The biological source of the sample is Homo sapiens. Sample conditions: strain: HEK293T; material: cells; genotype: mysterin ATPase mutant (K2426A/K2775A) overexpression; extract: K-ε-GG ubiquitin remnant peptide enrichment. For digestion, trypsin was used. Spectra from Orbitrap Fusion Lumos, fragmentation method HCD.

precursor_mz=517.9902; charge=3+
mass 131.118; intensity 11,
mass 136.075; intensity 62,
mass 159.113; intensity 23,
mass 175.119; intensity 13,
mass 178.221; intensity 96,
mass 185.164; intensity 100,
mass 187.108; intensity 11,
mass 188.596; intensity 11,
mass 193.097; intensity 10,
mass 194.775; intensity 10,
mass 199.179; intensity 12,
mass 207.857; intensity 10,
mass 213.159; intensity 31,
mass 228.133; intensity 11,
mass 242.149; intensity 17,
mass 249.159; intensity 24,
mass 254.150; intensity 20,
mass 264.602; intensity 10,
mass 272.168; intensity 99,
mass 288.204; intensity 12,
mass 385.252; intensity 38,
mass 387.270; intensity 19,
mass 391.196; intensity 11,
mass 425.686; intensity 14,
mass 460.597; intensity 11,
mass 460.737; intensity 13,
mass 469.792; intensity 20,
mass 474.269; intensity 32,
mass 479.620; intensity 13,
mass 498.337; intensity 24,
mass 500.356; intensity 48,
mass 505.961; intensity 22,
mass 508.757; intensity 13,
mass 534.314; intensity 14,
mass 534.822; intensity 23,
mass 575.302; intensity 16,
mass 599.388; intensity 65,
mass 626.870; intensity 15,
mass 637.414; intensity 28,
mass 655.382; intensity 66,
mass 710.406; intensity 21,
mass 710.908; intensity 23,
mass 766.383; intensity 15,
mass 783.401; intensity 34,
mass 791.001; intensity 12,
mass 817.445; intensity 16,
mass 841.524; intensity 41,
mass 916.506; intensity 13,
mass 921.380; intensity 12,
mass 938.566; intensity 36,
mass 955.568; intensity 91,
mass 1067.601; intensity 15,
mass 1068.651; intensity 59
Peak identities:
a2	185.164
y2	272.168
y7	955.568
y5	599.388
y8	1068.651
y6	841.524
y3	385.252
b2	213.159
y4	498.337
y8++	534.822
y1	175.119
Putative peptide: VLSAIINK[GG]TIIPR
Assignment confidence: high
Chemical formula: C70H126N20O19; Monoisotopic mass: 1550.9508 Da; Precursor error: -1.3 ppm; Matched intensity: 39%; Precursor neutral mass: 1550.949 Da; Order not fixed by the main ion series: V1-L2, S3-I5